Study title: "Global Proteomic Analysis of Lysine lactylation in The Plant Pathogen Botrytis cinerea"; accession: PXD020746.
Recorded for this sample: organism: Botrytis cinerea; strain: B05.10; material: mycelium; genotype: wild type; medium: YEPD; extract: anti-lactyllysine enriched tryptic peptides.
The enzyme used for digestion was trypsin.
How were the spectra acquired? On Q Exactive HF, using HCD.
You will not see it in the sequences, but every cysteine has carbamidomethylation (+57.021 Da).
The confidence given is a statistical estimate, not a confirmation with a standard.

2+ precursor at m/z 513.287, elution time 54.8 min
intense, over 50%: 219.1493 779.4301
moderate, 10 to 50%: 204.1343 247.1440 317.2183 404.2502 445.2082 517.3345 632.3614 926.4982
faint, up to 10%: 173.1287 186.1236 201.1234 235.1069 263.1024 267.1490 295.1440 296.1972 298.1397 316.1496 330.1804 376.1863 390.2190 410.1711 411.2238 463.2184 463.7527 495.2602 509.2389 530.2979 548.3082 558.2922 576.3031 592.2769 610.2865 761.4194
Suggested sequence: VFFDISIGK - confident, 99%
PTMs: none | Formula: C50H76N10O13 | Calculated monoisotopic mass: 1024.5593 Da | Intensity explained: 92% | Bonds covered: 7 of 8 | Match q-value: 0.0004
Peak identities: y2 (204.1343); y3 (317.2183); y4 (404.2502); y5 (517.3345); y6 (632.3614); y7 (779.4301); y7++ (390.2190); y8 (926.4982); y8++ (463.7527); b2 (247.1440); b4 (509.2389); y2-H2O (186.1236); y7-H2O (761.4194); a2 (219.1493); int. IS-CO (173.1287); int. IS (201.1234); int. FD-CO (235.1069); int. FD (263.1024); int. FF-CO (267.1490); int. FF (295.1440); int. DIS-H2O (298.1397); int. DIS (316.1496); int. FDI (376.1863); int. FFD (410.1711); int. FDIS (463.2184)